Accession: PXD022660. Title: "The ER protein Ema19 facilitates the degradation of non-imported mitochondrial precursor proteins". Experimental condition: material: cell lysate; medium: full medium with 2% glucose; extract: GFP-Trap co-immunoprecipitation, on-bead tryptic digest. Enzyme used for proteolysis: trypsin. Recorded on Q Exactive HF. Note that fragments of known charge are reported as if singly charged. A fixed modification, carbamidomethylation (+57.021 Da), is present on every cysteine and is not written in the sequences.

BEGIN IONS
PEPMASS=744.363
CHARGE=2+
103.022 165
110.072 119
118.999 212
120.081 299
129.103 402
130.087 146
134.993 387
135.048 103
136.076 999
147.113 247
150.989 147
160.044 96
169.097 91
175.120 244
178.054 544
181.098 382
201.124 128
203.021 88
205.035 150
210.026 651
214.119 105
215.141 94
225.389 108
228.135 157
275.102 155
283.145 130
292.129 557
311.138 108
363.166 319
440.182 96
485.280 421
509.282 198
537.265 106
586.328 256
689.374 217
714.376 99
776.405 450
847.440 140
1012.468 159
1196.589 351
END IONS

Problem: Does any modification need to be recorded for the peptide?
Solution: Nope.

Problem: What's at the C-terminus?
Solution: K, that is, lysine.

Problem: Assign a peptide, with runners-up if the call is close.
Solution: YQAINVDFDQFK - 99%

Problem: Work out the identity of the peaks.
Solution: 147.113 -> y1 | 537.265 -> y4 | 1012.468 -> y8 | 1196.589 -> y10 | 292.129 -> b2 | 363.166 -> b3 | 689.374 -> b6 | 129.103 -> y1-H2O | 130.087 -> y1-NH3 | 275.102 -> b2-NH3 | 120.081 -> immonium F | 136.076 -> immonium Y

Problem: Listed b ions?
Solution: b2, b3 and b6.

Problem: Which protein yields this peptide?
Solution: Protein kinase C-like 1 (PKC1, P24583, Saccharomyces cerevisiae), residues 177 to 188.

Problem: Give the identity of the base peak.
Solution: m/z 136.076 is due to immonium Y, that is, the immonium ion of tyrosine.

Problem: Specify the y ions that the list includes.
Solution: y1, y4, y8 and y10.